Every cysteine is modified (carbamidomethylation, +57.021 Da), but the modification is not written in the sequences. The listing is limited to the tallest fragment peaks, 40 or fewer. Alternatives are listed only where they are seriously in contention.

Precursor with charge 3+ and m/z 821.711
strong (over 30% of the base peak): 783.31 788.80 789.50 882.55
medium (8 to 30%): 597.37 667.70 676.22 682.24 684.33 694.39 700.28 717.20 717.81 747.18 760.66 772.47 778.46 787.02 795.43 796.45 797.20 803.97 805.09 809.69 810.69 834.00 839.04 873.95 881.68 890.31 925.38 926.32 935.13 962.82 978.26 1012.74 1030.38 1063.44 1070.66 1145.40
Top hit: NGSLQSLSVGSS[+79.9663]PVGSEISMQYR
Confidence: 0.95
Mods: phosphorylation on S12 | Monoisotopic mass: 2462.1149 Da | Share of listed intensity explained: 31% | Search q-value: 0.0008 | Source protein: Protein AF-10 (Mllt10, O54826) | Taxon: Mus musculus | Residues whose order the peaks leave open: N1-L7, V9-S11, S12-V14, G15-S16, M20-Q21, Y22-R23
Matched peaks: y4 (597.37), b7-H2O (682.24), y5 (684.33), b7 (700.28), y6 (797.20), b17++ (834.00), y15++ (839.04), y16++ (882.55), b18++ or y17-H3PO4++ (890.31), y7 (926.32), b11 (1030.38), b21++ (1063.44), y9 (1070.66)

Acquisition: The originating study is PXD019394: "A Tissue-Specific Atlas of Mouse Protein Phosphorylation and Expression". The analysed material came from Mus musculus. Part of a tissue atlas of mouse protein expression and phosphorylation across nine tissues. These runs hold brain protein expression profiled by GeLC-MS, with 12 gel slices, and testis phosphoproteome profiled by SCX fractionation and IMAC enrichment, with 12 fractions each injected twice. Conditions of this sample: run type: fraction series; material: testis; extract: phosphopeptides, SCX-IMAC enrichment; fraction: 4. Digestion protease: trypsin. Instrument and fragmentation method: LTQ Orbitrap, CID. Fragment masses are of low resolution, good to about 0.5 m/z.